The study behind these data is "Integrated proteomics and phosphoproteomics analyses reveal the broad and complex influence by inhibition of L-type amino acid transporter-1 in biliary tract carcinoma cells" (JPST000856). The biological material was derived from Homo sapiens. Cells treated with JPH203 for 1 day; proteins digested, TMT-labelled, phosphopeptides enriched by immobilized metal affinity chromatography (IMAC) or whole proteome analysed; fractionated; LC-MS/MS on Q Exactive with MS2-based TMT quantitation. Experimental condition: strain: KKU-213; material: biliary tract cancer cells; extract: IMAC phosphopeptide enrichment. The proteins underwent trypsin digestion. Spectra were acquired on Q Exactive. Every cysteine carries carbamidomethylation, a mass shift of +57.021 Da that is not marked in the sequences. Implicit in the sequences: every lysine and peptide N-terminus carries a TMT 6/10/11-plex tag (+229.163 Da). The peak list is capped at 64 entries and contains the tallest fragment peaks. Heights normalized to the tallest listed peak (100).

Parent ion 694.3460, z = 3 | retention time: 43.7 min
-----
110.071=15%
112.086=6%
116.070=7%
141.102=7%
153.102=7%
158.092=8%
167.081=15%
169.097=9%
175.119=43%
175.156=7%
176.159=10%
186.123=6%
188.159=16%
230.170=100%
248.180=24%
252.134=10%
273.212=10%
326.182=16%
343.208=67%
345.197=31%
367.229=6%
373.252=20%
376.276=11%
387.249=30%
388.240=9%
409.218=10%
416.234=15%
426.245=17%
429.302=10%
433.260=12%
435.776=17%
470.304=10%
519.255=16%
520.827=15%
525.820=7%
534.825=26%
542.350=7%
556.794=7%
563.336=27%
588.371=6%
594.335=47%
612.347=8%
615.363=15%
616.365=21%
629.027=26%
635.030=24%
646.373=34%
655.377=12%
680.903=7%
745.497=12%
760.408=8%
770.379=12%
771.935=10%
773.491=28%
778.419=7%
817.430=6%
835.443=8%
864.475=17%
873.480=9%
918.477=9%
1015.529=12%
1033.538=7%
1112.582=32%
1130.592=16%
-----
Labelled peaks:
175.12	y1
343.21	y3
345.20	b1
416.23	b2
773.49	b3
387.25	b3^2
435.78	b4^2
158.09	y1-NH3
326.18	y3-NH3
426.25	y4-H3PO4
594.34	y6-H3PO4
778.42	y8-H3PO4
835.44	y9-H3PO4
1130.59	b6-H2O
525.82	b6-H3PO4^2
646.37	b9-H3PO4^2
388.24	a2
745.50	a3
112.09	Imm-R-NH3
230.17	whole tag
Candidate: DAKPPT(ph)GPSPAT(ph)PAR
Probability: 0.70
Other candidates: DAKPPTGPS(ph)PAT(ph)PAR [0.25]
Too few site-determining ions to place the modification firmly.
Source protein: P2Y purinoceptor 2 (P2RY2, P41231); Location: 319-333; Measured neutral mass: 2080.016 Da